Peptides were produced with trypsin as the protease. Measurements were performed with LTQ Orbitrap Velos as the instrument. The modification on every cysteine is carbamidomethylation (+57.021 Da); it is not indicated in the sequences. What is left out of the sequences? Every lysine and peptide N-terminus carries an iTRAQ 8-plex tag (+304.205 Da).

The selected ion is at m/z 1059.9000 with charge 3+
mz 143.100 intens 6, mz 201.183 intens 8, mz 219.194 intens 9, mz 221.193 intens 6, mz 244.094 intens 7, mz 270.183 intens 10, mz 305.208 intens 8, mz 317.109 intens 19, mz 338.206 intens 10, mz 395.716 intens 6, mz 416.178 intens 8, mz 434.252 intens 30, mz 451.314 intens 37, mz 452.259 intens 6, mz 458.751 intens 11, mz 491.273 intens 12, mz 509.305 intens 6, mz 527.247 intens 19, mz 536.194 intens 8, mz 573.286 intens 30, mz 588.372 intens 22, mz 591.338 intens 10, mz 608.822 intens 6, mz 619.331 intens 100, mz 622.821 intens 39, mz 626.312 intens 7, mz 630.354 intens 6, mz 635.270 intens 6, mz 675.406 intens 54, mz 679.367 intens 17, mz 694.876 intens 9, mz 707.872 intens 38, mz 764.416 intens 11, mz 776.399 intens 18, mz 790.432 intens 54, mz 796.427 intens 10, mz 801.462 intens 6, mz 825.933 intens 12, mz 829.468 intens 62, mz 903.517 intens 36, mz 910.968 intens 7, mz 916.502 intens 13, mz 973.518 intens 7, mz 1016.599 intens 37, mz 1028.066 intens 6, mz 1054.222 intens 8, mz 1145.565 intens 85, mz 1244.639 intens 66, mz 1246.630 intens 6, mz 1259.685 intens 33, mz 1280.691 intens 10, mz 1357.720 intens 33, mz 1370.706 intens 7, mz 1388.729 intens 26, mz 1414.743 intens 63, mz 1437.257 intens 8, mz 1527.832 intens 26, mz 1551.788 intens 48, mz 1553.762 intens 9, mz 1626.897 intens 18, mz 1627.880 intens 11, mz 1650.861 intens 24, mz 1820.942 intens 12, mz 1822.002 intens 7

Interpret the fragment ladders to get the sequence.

Neutral mass 3176.678 Da (precursor m/z 1059.9000, 3+).

From a start of water plus a proton (19.018), the y ions read from the C-terminal end:
y1 451.314: +432.296 = K(+304.21)
y2 588.372: +137.058 = H
y3 675.406: +87.034 = S
y4 790.432: +115.026 = D
y5 903.517: +113.085 = L/I
y6 1016.599: +113.082 = L/I
y8 1259.685: +243.086 = possibly D + Q, or E + N, or G + W (order not shown)
y9 1388.729: +129.044 = E
y10 1551.788: +163.059 = Y
y11 1650.861: +99.073 = V
MH+ minus the last y ion: 1526.82 = an unresolved gap

Beginning at a proton (1.007), read the b ions from the N-terminus:
b1 434.252: +433.245 = E with the terminal +304.21
b2 491.273: +57.021 = G
b3 619.331: +128.058 = Q
b5 829.468: +210.137 = possibly L/I + P (order not shown)
b6 916.502: +87.034 = S
b7 973.518: +57.016 = G
b9 1145.565: +172.047 = possibly D + G (order not shown)
b10 1244.639: +99.074 = V
b11 1357.720: +113.081 = L/I
b12 1414.743: +57.023 = G
b13 1527.832: +113.089 = L/I
b14 1626.897: +99.065 = V

Sequence with mass gaps: EGQ[210.137 Da]SG[172.047 Da]VLGLVYE[243.086 Da]LLDSHK. Mass does not tell L from I, so L stands for either.

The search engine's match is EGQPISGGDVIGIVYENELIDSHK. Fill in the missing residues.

- PI: calculated 210.137, observed 210.137
- GD: calculated 172.048, observed 172.047
- NE: calculated 243.086, observed 243.086
The peptide's calculated mass is 3176.681 Da.

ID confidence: 0.99
Annotated peaks: 244.094 (internal EN), 317.109 (internal SGGD), 338.206 (y3 2+), 395.716 (y4 2+), 434.252 (b1), 451.314 (y1), 452.259 (y5 2+), 491.273 (b2), 527.247 (internal PISGGD), 536.194 (internal YENE), 588.372 (y2), 591.338 (a3), 619.331 (b3), 630.354 (y8 2+), 675.406 (y3), 694.876 (y9 2+), 776.399 (y10 2+), 790.432 (y4), 825.933 (y11 2+), 829.468 (b5), 903.517 (y5), 916.502 (b6), 973.518 (b7), 1016.599 (y6), 1054.222 (precursor-NH3 3+), 1145.565 (b9), 1244.639 (b10), 1259.685 (y8), 1357.720 (b11), 1370.706 (y9-H2O), 1388.729 (y9), 1414.743 (b12), 1527.832 (b13), 1551.788 (y10), 1626.897 (b14), 1650.861 (y11), 1820.942 (y13)